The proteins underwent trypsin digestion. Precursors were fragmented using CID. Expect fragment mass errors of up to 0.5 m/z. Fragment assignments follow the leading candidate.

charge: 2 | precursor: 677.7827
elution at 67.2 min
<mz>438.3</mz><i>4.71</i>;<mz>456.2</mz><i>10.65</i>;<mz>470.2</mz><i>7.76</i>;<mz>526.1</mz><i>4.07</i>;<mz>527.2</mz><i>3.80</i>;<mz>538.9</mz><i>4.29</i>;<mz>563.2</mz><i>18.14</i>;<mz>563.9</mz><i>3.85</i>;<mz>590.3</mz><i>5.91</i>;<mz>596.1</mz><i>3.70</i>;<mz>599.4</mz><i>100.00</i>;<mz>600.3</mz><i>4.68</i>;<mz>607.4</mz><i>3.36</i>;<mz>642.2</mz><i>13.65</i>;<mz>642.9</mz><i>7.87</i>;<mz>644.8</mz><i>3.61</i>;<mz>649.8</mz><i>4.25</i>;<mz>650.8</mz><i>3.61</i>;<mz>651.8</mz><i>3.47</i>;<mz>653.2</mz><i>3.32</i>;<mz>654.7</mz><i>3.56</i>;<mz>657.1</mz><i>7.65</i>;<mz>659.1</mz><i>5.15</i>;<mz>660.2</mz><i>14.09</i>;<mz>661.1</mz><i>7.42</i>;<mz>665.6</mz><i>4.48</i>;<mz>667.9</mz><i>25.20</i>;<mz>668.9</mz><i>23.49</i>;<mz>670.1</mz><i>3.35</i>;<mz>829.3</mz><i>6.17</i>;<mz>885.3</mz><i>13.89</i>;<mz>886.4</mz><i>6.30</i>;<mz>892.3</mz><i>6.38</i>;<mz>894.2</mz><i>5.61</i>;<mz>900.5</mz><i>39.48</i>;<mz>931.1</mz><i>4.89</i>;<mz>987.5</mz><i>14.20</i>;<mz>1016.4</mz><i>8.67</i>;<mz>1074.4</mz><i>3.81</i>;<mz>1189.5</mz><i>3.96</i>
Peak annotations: 470.2 is b5 | 526.1 is y5 | 527.2 is b6 | 829.3 is b10 | 885.3 is y10 | 886.4 is b11 | 1016.4 is y11 | 1074.4 is b13 | 1189.5 is b14
Possible identities:
  VAPAMGGGGMGGMDF, probability 0.99
Elemental formula: C56H87N15O18S3
Monoisotopic mass: 1353.5516 Da
Cleavages seen: 7 of 14
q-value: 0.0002
Precursor neutral mass: 1353.551 Da